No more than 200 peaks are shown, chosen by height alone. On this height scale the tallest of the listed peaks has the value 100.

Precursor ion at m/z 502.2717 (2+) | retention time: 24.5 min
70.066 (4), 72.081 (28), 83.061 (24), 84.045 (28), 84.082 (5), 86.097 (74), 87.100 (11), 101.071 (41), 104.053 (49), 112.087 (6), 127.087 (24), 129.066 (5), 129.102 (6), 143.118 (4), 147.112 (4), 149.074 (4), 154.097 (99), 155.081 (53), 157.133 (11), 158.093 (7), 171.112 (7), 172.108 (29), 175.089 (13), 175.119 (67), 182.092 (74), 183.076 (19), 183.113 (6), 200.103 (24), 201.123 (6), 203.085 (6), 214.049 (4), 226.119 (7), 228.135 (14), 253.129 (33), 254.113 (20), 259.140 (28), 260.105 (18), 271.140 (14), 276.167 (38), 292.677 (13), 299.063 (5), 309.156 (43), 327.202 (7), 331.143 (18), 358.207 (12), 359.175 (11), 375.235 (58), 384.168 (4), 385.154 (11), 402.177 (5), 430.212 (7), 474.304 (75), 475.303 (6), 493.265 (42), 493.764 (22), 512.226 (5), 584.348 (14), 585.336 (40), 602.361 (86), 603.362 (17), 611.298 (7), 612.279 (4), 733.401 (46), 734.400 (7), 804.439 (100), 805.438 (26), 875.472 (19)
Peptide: QAAMQVVTR [firm]
Formula: C41H74N14O13S
Theoretical neutral mass: 1002.5280 Da
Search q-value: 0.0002
Observed mass: 1002.529 Da
Peak labels:
  804.439 y7
  602.361 y5
  474.304 y4
  182.092 b2-H2O
  175.119 y1
  375.235 y3
  104.053 imm. M
  733.401 y6
  493.265 p-H2O²⁺
  101.071 a1
  585.336 y5-NH3
  276.167 y2
  253.129 b3-H2O
  172.108 a2
  84.045 imm. Q-NH3
  259.140 y2-NH3
  72.081 imm. V
  805.438 y7 iso1
  200.103 b2
  493.764 p-H2O²⁺ iso1
  254.113 b3-NH3
  875.472 y8
  183.076 b2-NH3
  260.105 internal-MQ
  331.143 internal-AMQ
  603.362 y5 iso1
  584.348 y5-H2O
  271.140 b3
  228.135 internal-QV
  175.089 internal-AM-CO
  292.677 y5-H2O²⁺
  358.207 y3-NH3
  359.175 internal-MQV
  385.154 b4-NH3
  734.400 y6 iso1
  430.212 internal-AMQV
  611.298 b6-H2O
  158.093 y1-NH3
  327.202 internal-QVV
  112.087 imm. R-NH3
  203.085 internal-AM
  475.303 y4 iso1
  183.113 internal-VT-H2O
  201.123 internal-VT
  402.177 b4
  512.226 b5-H2O
  384.168 b4-H2O
  612.279 b6-NH3

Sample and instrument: The sample was taken from Hyphomicrobium sp. MC8b. Digestion protease: trypsin. Data acquired on Q Exactive HF.